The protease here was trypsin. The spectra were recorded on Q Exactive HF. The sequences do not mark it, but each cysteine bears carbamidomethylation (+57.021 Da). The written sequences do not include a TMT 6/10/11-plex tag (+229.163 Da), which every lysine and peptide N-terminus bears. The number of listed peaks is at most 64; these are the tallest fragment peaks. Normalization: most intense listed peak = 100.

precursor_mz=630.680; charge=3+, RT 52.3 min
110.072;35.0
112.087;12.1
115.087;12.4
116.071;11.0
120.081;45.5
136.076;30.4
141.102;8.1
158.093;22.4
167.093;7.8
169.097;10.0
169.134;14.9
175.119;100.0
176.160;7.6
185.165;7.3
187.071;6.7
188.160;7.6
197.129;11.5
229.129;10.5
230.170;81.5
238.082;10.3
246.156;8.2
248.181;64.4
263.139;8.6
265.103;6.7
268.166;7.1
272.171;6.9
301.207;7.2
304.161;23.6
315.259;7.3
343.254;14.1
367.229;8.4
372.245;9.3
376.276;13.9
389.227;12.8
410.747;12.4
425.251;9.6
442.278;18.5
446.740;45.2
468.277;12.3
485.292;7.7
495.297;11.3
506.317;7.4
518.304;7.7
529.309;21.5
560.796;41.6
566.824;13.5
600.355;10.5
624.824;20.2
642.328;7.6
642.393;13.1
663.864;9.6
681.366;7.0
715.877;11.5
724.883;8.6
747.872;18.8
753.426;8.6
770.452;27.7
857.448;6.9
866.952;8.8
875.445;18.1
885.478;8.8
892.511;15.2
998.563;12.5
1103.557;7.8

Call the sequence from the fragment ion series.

Precursor at m/z 630.680 and 3+, hence neutral mass 1889.018 Da.

Beginning at water plus a proton (19.018), read the y ions from the C-terminus:
y1 175.119: +156.101 = R
y2 246.156: +71.037 = A
y4 442.278: +196.122 = tentatively P + V, order unknown
y5 529.309: +87.031 = S
y6 642.393: +113.084 = L/I
y7 770.452: +128.059 = Q
y8 885.478: +115.026 = D
y9 998.563: +113.085 = L/I
Subtract the last y ion from the whole peptide (MH+): 891.46 = an unresolved gap

For the b series, read from the N-terminus and start from a proton (1.007):
b1 343.254: +342.247 = L/I with the terminal +229.16
b2 506.317: +163.063 = Y

Joining the ladders at b 506.317 and y 998.563: 386.15 = an unresolved gap

Together the steps give LY{386.15}LDQLS{196.122}AR, with each open stretch written as its mass. Leu and Ile weigh the same, so both are written L.

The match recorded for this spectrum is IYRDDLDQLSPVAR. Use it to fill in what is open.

386.15: RDD, 386.155 by calculation
196.122: PV, 196.121 by calculation
The whole peptide comes to 1889.021 Da, against 1889.018 measured.

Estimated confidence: confident
Annotation: 175.12 (y1 +R), 246.16 (y2 +A), 442.28 (y4 +PV), 529.31 (y5 +S), 642.39 (y6 +L), 770.45 (y7 +Q), 885.48 (y8 +D), 998.56 (y9 +L), 343.25 (b1 +I), 506.32 (b2 +Y), 389.23 (b4(2+) +RD), 446.74 (b5(2+) +D), 560.80 (b7(2+) +LD), 624.82 (b8(2+) +Q), 681.37 (b9(2+) +L), 724.88 (b10(2+) +S), 158.09 (y1-NH3), 229.13 (y2-NH3), 425.25 (y4-NH3), 753.43 (y7-NH3), 875.45 (b5-NH3), 1103.56 (b7-NH3), 715.88 (b10-H2O(2+)), 315.26 (a1), 169.13 (int(PV-CO)), 197.13 (int(PV)), 268.17 (int(PVA)), 112.09 (immonium R-NH3), 136.08 (immonium Y), 230.17 (cleaved tag)